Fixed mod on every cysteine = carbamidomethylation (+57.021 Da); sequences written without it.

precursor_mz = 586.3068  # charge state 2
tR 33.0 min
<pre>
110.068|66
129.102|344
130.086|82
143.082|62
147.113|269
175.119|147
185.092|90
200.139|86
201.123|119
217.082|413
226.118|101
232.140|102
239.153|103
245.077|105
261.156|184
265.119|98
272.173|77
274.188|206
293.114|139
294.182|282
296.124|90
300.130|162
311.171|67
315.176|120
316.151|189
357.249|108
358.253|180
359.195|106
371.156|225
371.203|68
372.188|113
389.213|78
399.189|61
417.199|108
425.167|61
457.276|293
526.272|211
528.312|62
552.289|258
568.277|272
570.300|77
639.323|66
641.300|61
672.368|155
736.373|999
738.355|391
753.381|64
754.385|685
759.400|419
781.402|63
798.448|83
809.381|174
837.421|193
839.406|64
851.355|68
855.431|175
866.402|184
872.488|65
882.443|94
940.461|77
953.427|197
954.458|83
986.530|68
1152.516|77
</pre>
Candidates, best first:
  NANISGSAPVNK	0.99
Modifications: none
Formula: C48H82N16O18
Calculated mass: 1170.5993 Da
Explained intensity: 21%
Cleavages seen: 8 of 11
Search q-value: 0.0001
Measured neutral mass: 1170.599 Da
Order taken from the database: N1-A2, G6-S7, P9-V10
What each peak is: 147.113 (y1 +K), 261.156 (y2 +N), 457.276 (y4 +PV), 528.312 (y5 +A), 672.368 (y7 +GS), 759.400 (y8 +S), 872.488 (y9 +I), 986.530 (y10 +N), 300.130 (b3 +NAN), 129.102 (y1-H2O), 130.086 (y1-NH3), 371.203 (y8-H2O^2+)

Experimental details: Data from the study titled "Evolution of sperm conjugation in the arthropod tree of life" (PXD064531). The digest was prepared with trypsin. The mass spectrometer was Orbitrap Fusion Lumos.